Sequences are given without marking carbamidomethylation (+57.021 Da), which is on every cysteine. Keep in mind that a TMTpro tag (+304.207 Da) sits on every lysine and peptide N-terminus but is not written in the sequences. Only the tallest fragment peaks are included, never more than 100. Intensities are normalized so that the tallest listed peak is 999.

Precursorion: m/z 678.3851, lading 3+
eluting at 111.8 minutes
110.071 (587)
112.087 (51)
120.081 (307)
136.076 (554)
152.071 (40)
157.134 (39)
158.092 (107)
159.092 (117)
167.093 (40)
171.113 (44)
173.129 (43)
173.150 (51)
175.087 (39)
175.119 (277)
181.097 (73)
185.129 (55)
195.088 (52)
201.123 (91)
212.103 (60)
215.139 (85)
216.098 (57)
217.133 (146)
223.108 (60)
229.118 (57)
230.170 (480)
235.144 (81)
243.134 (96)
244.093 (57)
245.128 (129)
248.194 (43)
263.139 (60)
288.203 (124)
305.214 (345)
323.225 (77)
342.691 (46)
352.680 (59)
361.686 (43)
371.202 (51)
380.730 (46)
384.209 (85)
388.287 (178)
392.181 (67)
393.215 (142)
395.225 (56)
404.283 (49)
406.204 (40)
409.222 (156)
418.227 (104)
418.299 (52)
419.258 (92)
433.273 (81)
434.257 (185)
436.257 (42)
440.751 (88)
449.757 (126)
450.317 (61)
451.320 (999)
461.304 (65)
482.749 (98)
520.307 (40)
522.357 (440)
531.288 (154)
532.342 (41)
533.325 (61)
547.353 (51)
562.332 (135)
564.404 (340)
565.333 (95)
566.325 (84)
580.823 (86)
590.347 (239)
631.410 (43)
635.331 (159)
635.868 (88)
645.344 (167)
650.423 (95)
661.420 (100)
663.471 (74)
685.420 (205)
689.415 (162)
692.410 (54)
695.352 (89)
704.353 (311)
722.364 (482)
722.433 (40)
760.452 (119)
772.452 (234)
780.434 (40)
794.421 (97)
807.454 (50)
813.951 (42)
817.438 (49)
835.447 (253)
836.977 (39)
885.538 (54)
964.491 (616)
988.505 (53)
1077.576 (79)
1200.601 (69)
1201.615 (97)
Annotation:
451.320: y(1)
522.357: y(2)
685.420: y(3)
772.452: y(4)
885.538: y(5)
419.258: b(1)
520.307: b(2)
635.331: b(3)
722.364: b(4)
835.447: b(5)
964.491: b(6)
1077.576: b(7)
704.353: b(4)-H2O
817.438: b(5)-H2O
807.454: a(5)
136.076: imm(Y)
305.214: intact tag
Peptide call: NTDSIELALSYAK
P(correct): 99%
Theoretical neutral mass: 2032.1338 Da
Precursor mass error: -0.1 ppm
Intensity explained: 37%
Bonds covered: 12 of 12
Order taken from the database: none
Probable co-eluting peptide: EKQEFLEGGVGHVEMLFR, charge 4, m/z 679.12; its peaks: y(1) 175.119, y(5) 695.352, y(6) 794.421, y(8) 988.505, y(11) 1201.615

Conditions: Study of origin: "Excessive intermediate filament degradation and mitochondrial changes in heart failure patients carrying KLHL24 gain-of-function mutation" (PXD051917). Organism of origin: Homo sapiens. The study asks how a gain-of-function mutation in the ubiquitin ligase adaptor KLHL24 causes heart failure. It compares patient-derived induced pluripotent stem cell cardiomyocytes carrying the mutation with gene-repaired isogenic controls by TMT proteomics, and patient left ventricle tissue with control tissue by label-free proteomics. Protease: trypsin. Instrument: Orbitrap Exploris 480 (fragmentation by HCD).